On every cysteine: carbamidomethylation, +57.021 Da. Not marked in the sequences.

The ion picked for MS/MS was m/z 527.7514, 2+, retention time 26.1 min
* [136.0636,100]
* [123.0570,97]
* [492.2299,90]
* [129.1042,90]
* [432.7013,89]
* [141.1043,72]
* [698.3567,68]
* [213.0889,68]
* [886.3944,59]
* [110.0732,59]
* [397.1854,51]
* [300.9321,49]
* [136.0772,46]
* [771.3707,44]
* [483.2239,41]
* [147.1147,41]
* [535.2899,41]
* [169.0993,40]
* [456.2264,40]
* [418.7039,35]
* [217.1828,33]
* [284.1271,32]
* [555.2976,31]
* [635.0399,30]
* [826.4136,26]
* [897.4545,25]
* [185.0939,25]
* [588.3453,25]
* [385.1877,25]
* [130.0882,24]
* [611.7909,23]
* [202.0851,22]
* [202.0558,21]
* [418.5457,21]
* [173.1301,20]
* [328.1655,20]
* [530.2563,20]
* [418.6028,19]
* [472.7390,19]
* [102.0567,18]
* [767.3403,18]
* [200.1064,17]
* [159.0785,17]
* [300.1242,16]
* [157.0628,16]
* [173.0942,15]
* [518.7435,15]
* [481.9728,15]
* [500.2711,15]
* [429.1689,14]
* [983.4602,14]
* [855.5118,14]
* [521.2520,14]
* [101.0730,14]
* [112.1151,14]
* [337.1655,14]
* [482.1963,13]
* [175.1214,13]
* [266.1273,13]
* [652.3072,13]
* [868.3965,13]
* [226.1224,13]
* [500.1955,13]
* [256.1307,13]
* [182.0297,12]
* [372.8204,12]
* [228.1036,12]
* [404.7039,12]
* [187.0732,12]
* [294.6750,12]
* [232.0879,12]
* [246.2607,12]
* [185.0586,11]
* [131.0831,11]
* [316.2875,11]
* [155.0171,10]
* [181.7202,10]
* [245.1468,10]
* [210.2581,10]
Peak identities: y3 (328.1655), y4 (385.1877), y5 (456.2264), y6 (555.2976), y8 (771.3707), y9 (886.3944), y10 (983.4602), y10++ (492.2299), b2 (169.0993), b3 (284.1271), b9++ (432.7013), y1-H2O (102.0567), y2-H2O (173.0942), y9-H2O (868.3965), y10-H2O++ (483.2239), b5-H2O (482.1963), b7-H2O (652.3072), a2 (141.1043), a3 (256.1307), prec-H2O++ (518.7435), int AGH (266.1273), int PDS (300.1242), int AGHA (337.1655), int PDSE (429.1689), imm H (110.0732)
Interpretation: APDSEVAGHAT, 0.99
Mods: none; Explained intensity: 37%; Cleavages seen: 8 of 10; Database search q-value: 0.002; Protein match: Phosphate acetyltransferase (pta, A0AAW9JQK3); Location: 253-263; Organism: Carnobacterium maltaromaticum; Neutral mass: 1053.488 Da

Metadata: Sample conditions: material: bacterial cells; medium: meat simulation medium; time: exponential growth phase. Cleaved with trypsin. The measurements used Q Exactive HF-X as the mass spectrometer and HCD for fragmentation.